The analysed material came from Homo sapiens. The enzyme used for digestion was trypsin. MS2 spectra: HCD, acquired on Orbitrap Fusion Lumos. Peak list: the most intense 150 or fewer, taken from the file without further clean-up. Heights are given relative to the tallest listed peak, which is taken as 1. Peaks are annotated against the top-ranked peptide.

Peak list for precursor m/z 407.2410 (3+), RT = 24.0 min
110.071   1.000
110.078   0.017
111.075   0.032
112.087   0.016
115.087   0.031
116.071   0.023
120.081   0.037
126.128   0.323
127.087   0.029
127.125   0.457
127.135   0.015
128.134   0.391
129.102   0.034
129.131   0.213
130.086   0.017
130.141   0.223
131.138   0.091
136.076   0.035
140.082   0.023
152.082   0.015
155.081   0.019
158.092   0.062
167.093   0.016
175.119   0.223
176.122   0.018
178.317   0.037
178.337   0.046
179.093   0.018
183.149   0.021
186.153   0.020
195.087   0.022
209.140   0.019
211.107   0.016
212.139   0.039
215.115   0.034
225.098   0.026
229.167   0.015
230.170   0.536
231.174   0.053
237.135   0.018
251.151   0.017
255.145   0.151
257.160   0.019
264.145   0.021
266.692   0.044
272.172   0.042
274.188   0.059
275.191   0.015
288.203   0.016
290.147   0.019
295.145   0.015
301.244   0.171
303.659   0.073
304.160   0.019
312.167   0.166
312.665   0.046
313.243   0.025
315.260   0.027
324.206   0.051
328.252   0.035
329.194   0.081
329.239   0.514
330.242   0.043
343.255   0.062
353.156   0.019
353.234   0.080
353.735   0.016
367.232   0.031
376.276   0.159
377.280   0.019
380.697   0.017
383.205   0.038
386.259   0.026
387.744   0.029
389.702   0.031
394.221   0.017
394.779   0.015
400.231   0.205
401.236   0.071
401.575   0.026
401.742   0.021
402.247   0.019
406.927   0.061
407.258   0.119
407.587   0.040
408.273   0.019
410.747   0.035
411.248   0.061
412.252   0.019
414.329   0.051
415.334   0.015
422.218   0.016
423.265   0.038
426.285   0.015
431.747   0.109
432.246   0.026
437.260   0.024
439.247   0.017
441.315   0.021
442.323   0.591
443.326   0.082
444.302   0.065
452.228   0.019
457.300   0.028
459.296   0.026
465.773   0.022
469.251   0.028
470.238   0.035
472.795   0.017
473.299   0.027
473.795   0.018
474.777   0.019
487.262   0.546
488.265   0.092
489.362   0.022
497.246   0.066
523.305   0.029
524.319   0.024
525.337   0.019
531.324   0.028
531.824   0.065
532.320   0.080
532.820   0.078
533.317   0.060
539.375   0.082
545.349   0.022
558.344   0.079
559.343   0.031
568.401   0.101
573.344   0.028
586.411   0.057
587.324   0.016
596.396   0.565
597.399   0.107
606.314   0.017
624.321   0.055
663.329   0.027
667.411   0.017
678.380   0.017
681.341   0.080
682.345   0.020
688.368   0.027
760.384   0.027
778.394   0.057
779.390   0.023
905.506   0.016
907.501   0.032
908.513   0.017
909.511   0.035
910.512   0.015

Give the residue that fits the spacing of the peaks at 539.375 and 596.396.
The step is 57.021; glycine (G) has residue mass 57.021 and matches it.

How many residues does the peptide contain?
10 residues in total.

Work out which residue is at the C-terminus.
Arginine (R).

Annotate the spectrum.
110.071,imm H
111.075,imm H iso1
112.087,imm R-NH3
126.128,reporter ion
127.087,internal-PG-CO
127.125,reporter ion
127.135,reporter ion
128.134,reporter ion
129.131,reporter ion
130.141,reporter ion
131.138,reporter ion
155.081,internal-PG
158.092,y1-NH3
167.093,internal-GH-CO
175.119,y1
176.122,y1 iso1
195.087,internal-GH
225.098,internal-HS
230.170,whole tag
231.174,whole tag iso1
255.145,y2-NH3
272.172,y2
301.244,a1
303.659,y6-H2O²⁺
304.160,y6-H2O²⁺ iso1
312.167,y3-NH3
312.665,y6²⁺
329.194,y3
329.239,b1
330.242,b1 iso1
353.156,internal-GHSA
367.232,b5²⁺
380.697,y8-H2O²⁺
383.205,y4-NH3
389.702,y8²⁺
400.231,y4
401.236,y4 iso1
410.747,b6²⁺
414.329,a2
415.334,a2 iso1
437.260,b7-H2O²⁺
442.323,b2
443.326,b2 iso1
465.773,b8-H2O²⁺
469.251,y5-H2O
470.238,y5-NH3
474.777,b8²⁺
487.262,y5
488.265,y5 iso1
523.305,b9²⁺
539.375,b3
568.401,a4
596.396,b4
597.399,b4 iso1
606.314,y6-H2O
624.321,y6
663.329,y7-H2O
681.341,y7
682.345,y7 iso1
760.384,y8-H2O
778.394,y8
779.390,y8 iso1

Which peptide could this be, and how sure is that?
[+229.1629]-VLPGHSAGPR (0.99)

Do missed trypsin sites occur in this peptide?
No, none.